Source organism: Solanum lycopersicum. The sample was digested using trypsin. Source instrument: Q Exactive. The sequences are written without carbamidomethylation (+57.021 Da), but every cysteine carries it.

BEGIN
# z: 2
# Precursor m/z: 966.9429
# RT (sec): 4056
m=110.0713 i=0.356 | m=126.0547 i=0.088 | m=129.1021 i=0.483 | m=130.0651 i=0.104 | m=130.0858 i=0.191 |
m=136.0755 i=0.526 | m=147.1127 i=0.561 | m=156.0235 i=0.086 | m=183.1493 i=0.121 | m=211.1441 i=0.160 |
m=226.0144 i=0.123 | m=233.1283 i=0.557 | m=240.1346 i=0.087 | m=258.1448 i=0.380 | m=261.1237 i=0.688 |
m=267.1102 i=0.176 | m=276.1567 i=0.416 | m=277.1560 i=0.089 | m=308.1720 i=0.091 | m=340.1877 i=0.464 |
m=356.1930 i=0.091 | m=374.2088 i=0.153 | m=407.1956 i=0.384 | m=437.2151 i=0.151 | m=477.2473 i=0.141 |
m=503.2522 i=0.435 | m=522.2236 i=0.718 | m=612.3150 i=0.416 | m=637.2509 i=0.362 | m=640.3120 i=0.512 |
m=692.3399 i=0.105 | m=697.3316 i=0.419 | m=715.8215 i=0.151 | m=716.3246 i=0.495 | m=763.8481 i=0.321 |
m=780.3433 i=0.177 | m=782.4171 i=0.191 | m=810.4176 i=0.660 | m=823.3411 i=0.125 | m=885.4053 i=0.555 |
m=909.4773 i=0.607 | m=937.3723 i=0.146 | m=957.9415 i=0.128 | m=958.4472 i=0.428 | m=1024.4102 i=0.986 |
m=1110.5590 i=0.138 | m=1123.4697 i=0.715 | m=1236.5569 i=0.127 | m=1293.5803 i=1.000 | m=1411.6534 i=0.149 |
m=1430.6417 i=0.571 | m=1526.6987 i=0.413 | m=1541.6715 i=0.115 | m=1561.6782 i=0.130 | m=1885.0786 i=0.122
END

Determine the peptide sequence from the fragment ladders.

For precursor m/z 966.9429 and charge 2+: neutral mass 1931.871 Da.

y series, C-terminal end first, starting from the mass of water plus a proton (19.018):
y1 147.1127: +128.0949 = K
y2 276.1567: +129.0440 = E
y3 407.1956: +131.0389 = M
y4 522.2236: +115.0280 = D
y5 637.2509: +115.0273 = D
y6 823.3411: +186.0902 = W
y7 937.3723: +114.0312 = N
y8 1024.4102: +87.0379 = S
y9 1123.4697: +99.0595 = V
y10 1236.5569: +113.0872 = L/I
y11 1293.5803: +57.0234 = G
y12 1430.6417: +137.0614 = H
MH+ - last y ion: 502.24 = a stretch that the mass alone does not identify

b ladder from the N-terminus, baseline proton = 1.007:
b2 261.1237: +260.1164 = a gap that could be L/I + M(+15.99), or P + Y
b3 374.2088: +113.0851 = L/I
b4 503.2522: +129.0434 = E
b5 640.3120: +137.0598 = H
b6 697.3316: +57.0196 = G
b7 810.4176: +113.0860 = L/I
b8 909.4773: +99.0597 = V
b10 1110.5590: +201.0817 = a gap that could be N + S
b12 1411.6534: +301.0944 = a gap that could be D + W
b13 1526.6987: +115.0453 = D
The whole peptide (MH+ - H2O) lies 388.17 above the last b ion, matching a stretch that the mass alone does not identify

So far the sequence reads {260.1164}LEHGLVSNWDDMEK, with masses in place of the unread parts. L is written for L/I.

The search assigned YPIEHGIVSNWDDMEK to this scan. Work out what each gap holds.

260.1164 Da is YP, whose residues add up to 260.116.
Total: 1931.872 Da calculated, 1931.871 Da from the precursor.

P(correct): 0.99
Matched peaks:
y11+: 1293.5803
y8+: 1024.4102
y4+: 522.2236
y9+: 1123.4697
b2+: 261.1237
b7+: 810.4176
b8+: 909.4773
y12+: 1430.6417
y1+: 147.1127
a2+: 233.1283
y15++: 885.4053
Imm-Y: 136.0755
b5+: 640.3120
y1-H2O+: 129.1021
internal PIE: 340.1877
b4+: 503.2522
b6+: 697.3316
a5+: 612.3150
y2+: 276.1567
b13+: 1526.6987
y3+: 407.1956
y2-H2O+: 258.1448
y5+: 637.2509
Imm-H: 110.0713
b13++: 763.8481
y1-NH3+: 130.0858
a7+: 782.4171
y13++: 780.3433
internal EH: 267.1102
internal PI: 211.1441
b3+: 374.2088
y12++: 715.8215
internal IEHG: 437.2151
b12+: 1411.6534
y7+: 937.3723
internal PIEH: 477.2473
b10+: 1110.5590
parent-H2O++: 957.9415
y10+: 1236.5569
y6+: 823.3411
internal PI-CO: 183.1493
y13-H2O+: 1541.6715
b3-H2O+: 356.1930
internal HGI: 308.1720